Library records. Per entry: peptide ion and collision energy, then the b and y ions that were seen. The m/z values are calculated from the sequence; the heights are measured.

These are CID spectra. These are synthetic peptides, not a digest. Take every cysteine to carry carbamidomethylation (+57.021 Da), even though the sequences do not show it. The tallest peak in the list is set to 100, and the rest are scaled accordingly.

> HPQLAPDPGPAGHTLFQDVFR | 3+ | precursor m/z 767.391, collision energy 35
<pre>
235.119 [15.77] = b2,
268.645 [0.30] = y4²⁺,
322.187 [4.96] = y2,
332.674 [1.07] = y5²⁺,
363.178 [3.48] = b3,
380.193 [3.88] = b7²⁺,
406.208 [1.61] = y6²⁺,
421.256 [33.67] = y3,
457.230 [4.04] = b9²⁺,
462.751 [2.78] = y7²⁺,
476.262 [5.37] = b4,
505.756 [2.67] = b10²⁺,
513.274 [3.55] = y8²⁺,
536.283 [7.11] = y4,
541.275 [3.90] = b11²⁺,
547.299 [12.76] = b5,
581.804 [7.36] = y9²⁺,
610.315 [15.78] = y10²⁺,
644.352 [5.66] = b6,
645.833 [1.89] = y11²⁺,
664.341 [13.71] = y5,
694.359 [13.55] = y12²⁺,
722.870 [46.87] = y13²⁺,
745.381 [8.60] = b15²⁺,
759.378 [100.00] = b7,
771.397 [65.40] = y14²⁺,
811.410 [25.33] = y6,
828.910 [4.51] = y15²⁺,
856.431 [5.09] = b8,
877.436 [12.14] = y16²⁺,
912.955 [15.77] = y17²⁺,
913.453 [2.64] = b9,
924.494 [38.30] = y7,
940.458 [9.58] = b18²⁺,
969.497 [26.69] = y18²⁺,
989.992 [9.44] = b19²⁺,
1025.542 [71.54] = y8,
1033.526 [61.13] = y19²⁺,
1063.526 [31.99] = b20²⁺,
1081.542 [3.65] = b11,
1082.053 [8.25] = y20²⁺,
1138.564 [3.00] = b12,
1162.600 [19.58] = y9,
1219.622 [14.39] = y10,
1275.623 [2.38] = b13,
1290.659 [5.70] = y11,
1376.671 [0.82] = b14,
1387.712 [1.01] = y12,
1444.733 [2.83] = y13,
1541.786 [1.51] = y14
</pre>

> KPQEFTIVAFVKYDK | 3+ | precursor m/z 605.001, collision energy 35
<pre>
213.105 [0.76] = y3²⁺,
226.155 [5.55] = b2,
242.132 [0.30] = b4²⁺,
262.140 [2.41] = y2,
277.153 [0.80] = y4²⁺,
326.687 [2.83] = y5²⁺,
354.214 [1.52] = b3,
366.190 [2.03] = b6²⁺,
400.221 [18.43] = y6²⁺,
422.732 [2.84] = b7²⁺,
425.203 [17.82] = y3,
435.740 [31.67] = y7²⁺,
472.266 [8.18] = b8²⁺,
483.256 [3.54] = b4,
485.274 [20.15] = y8²⁺,
507.785 [7.17] = b9²⁺,
541.816 [5.40] = y9²⁺,
553.298 [23.00] = y4,
581.319 [4.21] = b10²⁺,
592.340 [5.42] = y10²⁺,
630.325 [5.76] = b5,
652.366 [31.96] = y5,
665.874 [2.51] = y11²⁺,
694.900 [1.88] = b12²⁺,
730.395 [8.28] = y12²⁺,
731.372 [28.44] = b6,
776.432 [7.18] = b13²⁺,
794.424 [12.99] = y13²⁺,
799.435 [64.94] = y6,
833.946 [66.75] = b14²⁺,
842.951 [100.00] = y14²⁺,
844.456 [83.89] = b7,
870.472 [73.93] = y7,
943.525 [20.01] = b8,
969.540 [24.68] = y8,
1014.562 [14.56] = b9,
1082.625 [2.36] = y9,
1161.630 [4.23] = b10,
1183.672 [1.08] = y10,
1260.699 [4.93] = b11,
1330.741 [0.89] = y11,
1459.783 [0.86] = y12
</pre>

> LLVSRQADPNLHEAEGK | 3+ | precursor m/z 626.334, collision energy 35
<pre>
204.134 [3.37] = y2,
227.175 [1.76] = b2,
267.132 [0.27] = y5²⁺,
285.192 [0.20] = b5²⁺,
326.244 [0.82] = b3,
333.177 [0.17] = y3,
335.661 [2.06] = y6²⁺,
349.221 [0.50] = b6²⁺,
392.203 [2.07] = y7²⁺,
404.214 [1.57] = y4,
413.276 [0.60] = b4,
442.253 [13.39] = b8²⁺,
449.225 [1.52] = y8²⁺,
490.780 [1.59] = b9²⁺,
497.751 [100.00] = y9²⁺,
533.257 [2.56] = y5,
555.265 [2.94] = y10²⁺,
569.377 [3.51] = b5,
590.783 [7.32] = y11²⁺,
604.343 [3.90] = b11²⁺,
654.813 [1.00] = y12²⁺,
670.315 [8.06] = y6,
672.873 [2.27] = b12²⁺,
697.436 [0.97] = b6,
732.863 [1.26] = y13²⁺,
737.394 [2.67] = b13²⁺,
768.473 [3.88] = b7,
772.913 [2.65] = b14²⁺,
783.400 [5.18] = y7,
825.913 [23.96] = y15²⁺,
865.945 [2.44] = b16²⁺,
882.455 [4.27] = y16²⁺,
883.500 [58.59] = b8,
897.442 [1.94] = y8,
980.552 [0.38] = b9,
994.495 [4.66] = y9,
1094.595 [1.00] = b10,
1109.522 [0.46] = y10,
1180.559 [0.13] = y11,
1207.679 [0.79] = b11,
1344.738 [0.19] = b12
</pre>

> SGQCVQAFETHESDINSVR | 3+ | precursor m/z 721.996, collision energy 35
<pre>
238.135 [0.51] = y4²⁺,
273.119 [3.54] = b3,
274.187 [0.69] = y2,
294.677 [0.13] = y5²⁺,
352.190 [0.14] = y6²⁺,
361.219 [1.14] = y3,
433.150 [6.43] = b4,
475.262 [3.76] = y4,
528.757 [7.17] = y9²⁺,
532.218 [8.77] = b5,
579.281 [15.44] = y10²⁺,
588.346 [6.28] = y5,
623.269 [1.51] = b11²⁺,
643.802 [20.68] = y11²⁺,
660.277 [6.05] = b6,
687.791 [4.90] = b12²⁺,
703.373 [7.95] = y6,
731.307 [2.14] = b13²⁺,
731.314 [2.14] = b7,
752.855 [40.53] = y13²⁺,
788.820 [2.00] = b14²⁺,
790.405 [7.57] = y7,
816.884 [64.94] = y14²⁺,
845.362 [1.54] = b15²⁺,
866.418 [50.78] = y15²⁺,
878.383 [3.78] = b8,
902.384 [0.86] = b16²⁺,
919.448 [6.43] = y8,
945.900 [1.08] = b17²⁺,
946.434 [100.00] = y16²⁺,
995.434 [0.96] = b18²⁺,
1007.425 [1.74] = b9,
1010.463 [3.67] = y17²⁺,
1056.507 [2.04] = y9,
1108.473 [0.61] = b10,
1157.555 [1.44] = y10,
1245.532 [0.16] = b11,
1286.597 [0.49] = y11,
1374.574 [0.06] = b12,
1433.666 [0.18] = y12,
1504.703 [0.19] = y13,
1689.717 [0.05] = b15
</pre>